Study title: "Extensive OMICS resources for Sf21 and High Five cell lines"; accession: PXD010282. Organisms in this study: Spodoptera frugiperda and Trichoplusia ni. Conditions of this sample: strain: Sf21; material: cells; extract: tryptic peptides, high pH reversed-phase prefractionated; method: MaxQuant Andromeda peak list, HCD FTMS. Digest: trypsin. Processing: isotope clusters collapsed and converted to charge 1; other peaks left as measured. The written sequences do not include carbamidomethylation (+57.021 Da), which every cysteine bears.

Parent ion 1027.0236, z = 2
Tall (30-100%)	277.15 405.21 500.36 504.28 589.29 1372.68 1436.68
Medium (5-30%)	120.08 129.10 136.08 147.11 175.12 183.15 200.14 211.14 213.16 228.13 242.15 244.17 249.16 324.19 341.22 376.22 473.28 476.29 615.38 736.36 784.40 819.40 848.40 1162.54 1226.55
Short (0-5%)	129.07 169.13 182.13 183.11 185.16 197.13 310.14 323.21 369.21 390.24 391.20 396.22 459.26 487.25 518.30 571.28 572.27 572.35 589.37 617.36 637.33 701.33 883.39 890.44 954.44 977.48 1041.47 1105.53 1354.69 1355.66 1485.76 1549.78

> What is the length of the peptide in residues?
It contains 20 residues.

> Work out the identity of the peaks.
147.11 -> y1; 589.29 -> y6; 736.36 -> y7; 883.39 -> y8; 954.44 -> y9; 1041.47 -> y10; 1226.55 -> y13; 1436.68 -> y15; 1549.78 -> y16; 277.15 -> b2; 405.21 -> b3; 504.28 -> b4; 617.36 -> b5; 129.10 -> y1-H2O; 571.28 -> y6-H2O; 572.27 -> y6-NH3; 819.40 -> y8-CH4SO; 890.44 -> y9-CH4SO; 1105.53 -> y12-CH4SO; 1162.54 -> y13-CH4SO; 1372.68 -> y15-CH4SO; 487.25 -> b4-NH3; 249.16 -> a2; 476.29 -> a4; 589.37 -> a5; 129.07 -> int GA; 183.15 -> int IP-CO; 185.16 -> int VI-CO; 200.14 -> int QV-CO; 211.14 -> int IP; 213.16 -> int VI; 228.13 -> int QV; 242.15 -> int LQ; 341.22 -> int LQV; 396.22 -> int PLGGA; 120.08 -> immonium F; 136.08 -> immonium Y

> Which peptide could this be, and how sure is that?
YLQVIPLGGASAM(ox)FPSSGNK
Reliability: 0.99
Alternatives: none in contention